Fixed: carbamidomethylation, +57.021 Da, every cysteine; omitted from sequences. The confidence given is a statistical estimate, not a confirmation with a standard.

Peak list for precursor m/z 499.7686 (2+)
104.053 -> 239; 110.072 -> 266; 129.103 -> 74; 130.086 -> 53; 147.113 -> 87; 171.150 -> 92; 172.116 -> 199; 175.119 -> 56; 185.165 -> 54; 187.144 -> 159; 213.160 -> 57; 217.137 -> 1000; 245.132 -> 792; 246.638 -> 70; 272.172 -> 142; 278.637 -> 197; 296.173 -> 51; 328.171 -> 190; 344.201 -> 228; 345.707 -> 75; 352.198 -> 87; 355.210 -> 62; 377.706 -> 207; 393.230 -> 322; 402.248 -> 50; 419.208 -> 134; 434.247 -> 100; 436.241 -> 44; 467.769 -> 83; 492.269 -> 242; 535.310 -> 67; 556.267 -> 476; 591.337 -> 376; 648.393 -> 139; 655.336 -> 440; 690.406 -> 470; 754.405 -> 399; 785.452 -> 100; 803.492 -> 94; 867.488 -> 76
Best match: MLVVHM(ox)PR (0.99)
Modifications: oxidation on M6; Calculated monoisotopic mass: 997.5201 Da; Mass error: +2.5 ppm; Explained intensity: 82%; From protein: Antithrombin-III (SERPINC1, P01008); Order taken from the database: none
Peaks accounted for: 104.053: imm(M), 110.072: imm(H), 175.119: y(1)+, 185.165: internal LV-CO, 213.160: internal LV, 217.137: a(2)+, 245.132: b(2)+, 246.638: y(4)-CH4SO++, 272.172: y(2)+, 278.637: y(4)++, 296.173: y(5)-CH4SO++, 328.171: y(5)++, 344.201: b(3)+, 345.707: y(6)-CH4SO++, 355.210: y(3)-CH4SO+, 377.706: y(6)++, 402.248: y(7)-CH4SO++, 419.208: y(3)+, 434.247: y(7)++, 467.769: prec-CH4SO++, 492.269: y(4)-CH4SO+, 556.267: y(4)+, 591.337: y(5)-CH4SO+, 655.336: y(5)+, 690.406: y(6)-CH4SO+, 754.405: y(6)+, 803.492: y(7)-CH4SO+, 867.488: y(7)+
Probably mixed in: TLHLVSTTK (2+, m/z 500.30): 147.113: y(1)+, 352.198: b(3)+, 436.241: y(4)+, 535.310: y(5)+, 648.393: y(6)+, 785.452: y(7)+

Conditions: Source species: Homo sapiens. Recorded for this sample: material: blood plasma. The spectra were recorded with HCD fragmentation.